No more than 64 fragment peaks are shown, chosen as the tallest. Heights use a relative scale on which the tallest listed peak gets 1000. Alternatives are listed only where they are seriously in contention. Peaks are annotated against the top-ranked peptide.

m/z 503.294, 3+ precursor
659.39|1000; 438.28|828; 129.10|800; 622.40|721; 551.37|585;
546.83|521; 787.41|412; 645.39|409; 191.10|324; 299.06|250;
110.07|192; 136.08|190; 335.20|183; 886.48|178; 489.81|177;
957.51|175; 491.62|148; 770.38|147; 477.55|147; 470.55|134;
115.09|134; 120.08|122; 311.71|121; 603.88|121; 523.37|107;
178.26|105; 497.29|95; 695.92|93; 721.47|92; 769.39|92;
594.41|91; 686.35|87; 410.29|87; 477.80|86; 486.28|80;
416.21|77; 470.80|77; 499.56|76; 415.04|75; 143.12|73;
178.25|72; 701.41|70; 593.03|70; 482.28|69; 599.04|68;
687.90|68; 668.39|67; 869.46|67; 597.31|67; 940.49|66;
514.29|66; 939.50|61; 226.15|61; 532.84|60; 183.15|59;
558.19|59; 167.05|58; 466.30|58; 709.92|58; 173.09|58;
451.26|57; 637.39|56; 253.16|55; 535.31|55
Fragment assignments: y2+ +TA 191.10; y4+ +PQ 416.21; y6+ +RN 686.35; y7+ +T 787.41; y8+ +V 886.48; y9+ +A 957.51; b4+ 438.28; b5+ +I 551.37; b6+ +A 622.40; b6++ 311.71; b7+ +V 721.47; b9++ +TR 489.81; b10++ +N 546.83; b12++ +PQ 659.39; b13++ +T 709.92; y2-H2O+ 173.09; y7-H2O+ 769.39; y7-NH3+ 770.38; y9-H2O+ 939.50; y9-NH3+ 940.49; b13-NH3++ 701.41; a4+ 410.29; a5+ 523.37; a6+ 594.41; p-H2O+++ 497.29
Best candidate: RAPIIAVTRNPQTA, probability 99%
PTMs: none
Chemical formula: C65H114N22O19
Matched intensity: 57%
Backbone bonds with an ion: 9 of 13
Protein's organism: Homo sapiens
Observed mass: 1506.860 Da
Order taken from the database: R1-I4, P11-Q12

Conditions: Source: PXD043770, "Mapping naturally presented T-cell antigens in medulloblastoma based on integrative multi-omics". The biological material was derived from Homo sapiens. Sample details: material: brain tumor tissue; clinical group: medulloblastoma; extract: HLA class II immunoprecipitation (Tü39 and L243). No enzymatic digestion preceded the measurement of these peptides. The mass spectrometer used was Orbitrap Fusion Lumos, with HCD as the fragmentation method.